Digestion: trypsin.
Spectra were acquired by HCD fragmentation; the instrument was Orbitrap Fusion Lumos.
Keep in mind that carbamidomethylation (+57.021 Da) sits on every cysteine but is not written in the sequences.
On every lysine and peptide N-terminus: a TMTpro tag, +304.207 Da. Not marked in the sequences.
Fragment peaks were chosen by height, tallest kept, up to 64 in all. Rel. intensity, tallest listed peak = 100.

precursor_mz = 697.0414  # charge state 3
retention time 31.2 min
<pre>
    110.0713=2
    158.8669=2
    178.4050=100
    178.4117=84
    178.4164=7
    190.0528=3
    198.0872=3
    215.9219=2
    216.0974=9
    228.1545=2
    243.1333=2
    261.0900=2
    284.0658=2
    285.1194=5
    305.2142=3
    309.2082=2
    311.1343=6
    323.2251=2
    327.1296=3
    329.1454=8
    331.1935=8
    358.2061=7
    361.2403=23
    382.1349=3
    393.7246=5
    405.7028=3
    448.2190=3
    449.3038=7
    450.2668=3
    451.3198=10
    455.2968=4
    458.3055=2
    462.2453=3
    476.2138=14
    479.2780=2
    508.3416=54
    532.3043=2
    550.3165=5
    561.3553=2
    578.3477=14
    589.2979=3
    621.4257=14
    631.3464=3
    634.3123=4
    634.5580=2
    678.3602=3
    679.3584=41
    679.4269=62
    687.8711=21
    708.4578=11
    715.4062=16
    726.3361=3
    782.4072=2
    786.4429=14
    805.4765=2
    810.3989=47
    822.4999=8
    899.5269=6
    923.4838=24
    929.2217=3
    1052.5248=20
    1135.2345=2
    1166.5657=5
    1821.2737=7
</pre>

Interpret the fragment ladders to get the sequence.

Since the precursor at m/z 697.0414 has charge 3+, its neutral mass is 2088.102 Da.

Start at 19.018 (water plus a proton) and follow the y series from the C-terminus:
y1 451.3198: +432.3020 = K(+304.21)
y2 508.3416: +57.0218 = G
y3 621.4257: +113.0841 = L/I
y4 708.4578: +87.0321 = S
y5 822.4999: +114.0421 = N
MH+ minus the last y ion: 1266.61 = an unread stretch

The b series is read from the N-terminus and starts from a proton (1.007):
b2 479.2780: +478.2707 = possibly S + S, after taking off the terminal +304.21
b3 550.3165: +71.0385 = A
b4 679.3584: +129.0419 = E
b5 810.3989: +131.0405 = M
b6 923.4838: +113.0849 = L/I
b7 1052.5248: +129.0410 = E
b8 1166.5657: +114.0409 = N

Between the cleavages of b 1166.5657 and y 822.4999, by the precursor mass: 101.05 = T

From these steps alone: [478.2707 Da]AEMLENTNSLGK. I and L are not distinguished.

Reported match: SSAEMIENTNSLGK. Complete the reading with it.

478.2707 = (+304.21)-SS (calculated 478.271)
Total: 2088.102 Da calculated, 2088.102 Da from the precursor.

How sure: near certain
Assignments:
y2: 508.3416
b5: 810.3989
b4: 679.3584
b6: 923.4838
b7: 1052.5248
y3: 621.4257
y4: 708.4578
y1: 451.3198
y5: 822.4999
b8: 1166.5657
b3: 550.3165
whole tag: 305.2142
b3-H2O: 532.3043
b2: 479.2780
y5-NH3: 805.4765
a5: 782.4072